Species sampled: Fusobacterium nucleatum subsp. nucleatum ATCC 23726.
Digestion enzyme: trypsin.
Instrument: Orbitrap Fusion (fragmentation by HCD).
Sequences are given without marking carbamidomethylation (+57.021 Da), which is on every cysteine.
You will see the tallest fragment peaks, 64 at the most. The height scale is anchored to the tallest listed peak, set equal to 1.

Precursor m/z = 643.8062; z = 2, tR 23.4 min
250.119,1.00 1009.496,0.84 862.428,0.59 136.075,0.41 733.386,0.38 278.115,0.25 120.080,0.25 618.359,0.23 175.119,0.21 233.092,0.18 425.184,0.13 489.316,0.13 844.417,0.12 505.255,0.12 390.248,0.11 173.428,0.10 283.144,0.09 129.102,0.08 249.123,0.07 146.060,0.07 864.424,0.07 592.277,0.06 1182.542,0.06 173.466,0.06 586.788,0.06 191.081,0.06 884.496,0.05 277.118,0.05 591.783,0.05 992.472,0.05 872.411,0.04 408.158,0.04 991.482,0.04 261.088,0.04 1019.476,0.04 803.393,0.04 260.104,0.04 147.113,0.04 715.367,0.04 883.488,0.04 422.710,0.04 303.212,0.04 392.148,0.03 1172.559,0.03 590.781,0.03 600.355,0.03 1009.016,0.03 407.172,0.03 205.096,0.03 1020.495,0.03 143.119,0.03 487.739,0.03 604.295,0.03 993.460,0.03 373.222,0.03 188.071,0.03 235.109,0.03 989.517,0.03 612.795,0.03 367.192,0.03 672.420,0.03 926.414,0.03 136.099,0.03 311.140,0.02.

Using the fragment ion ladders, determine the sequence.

Since the precursor at m/z 643.8062 has charge 2+, its neutral mass is 1285.598 Da.

Starting from water plus a proton (19.018), the y series reads from the C-terminus:
y1 175.119: +156.101 = R
y2 303.212: +128.093 = K
y3 390.248: +87.036 = S
y4 489.316: +99.068 = V
y5 618.359: +129.043 = E
y6 733.386: +115.027 = D
y7 862.428: +129.042 = E
y8 1009.496: +147.068 = F
y9 1172.559: +163.063 = Y
The last y ion falls 114.05 short of MH+, which corresponds to N

b ions, from the N-terminus, starting at a proton (1.007):
b2 278.115: +277.108 = tentatively N + Y, order unknown
b3 425.184: +147.069 = F

The matching sequence is NYFEDEVSKR, which has a calculated mass of 1285.594 Da.

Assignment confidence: 99%
Peak assignments: 120.080 -> Imm-F; 136.075 -> Imm-Y; 175.119 -> y1; 249.123 -> internal-FE-CO; 250.119 -> a2; 260.104 -> b2-H2O; 261.088 -> b2-NH3; 277.118 -> internal-FE; 278.115 -> b2; 283.144 -> internal-YF-CO; 303.212 -> y2; 311.140 -> internal-YF; 367.192 -> y6(2+); 373.222 -> y3-NH3; 390.248 -> y3; 392.148 -> internal-FED; 407.172 -> b3-H2O; 408.158 -> b3-NH3; 422.710 -> y7-H2O(2+); 425.184 -> b3; 489.316 -> y4; 505.255 -> y8(2+); 586.788 -> y9(2+); 600.355 -> y5-H2O; 618.359 -> y5; 715.367 -> y6-H2O; 733.386 -> y6; 844.417 -> y7-H2O; 862.428 -> y7; 991.482 -> y8-H2O; 992.472 -> y8-NH3; 1009.496 -> y8; 1172.559 -> y9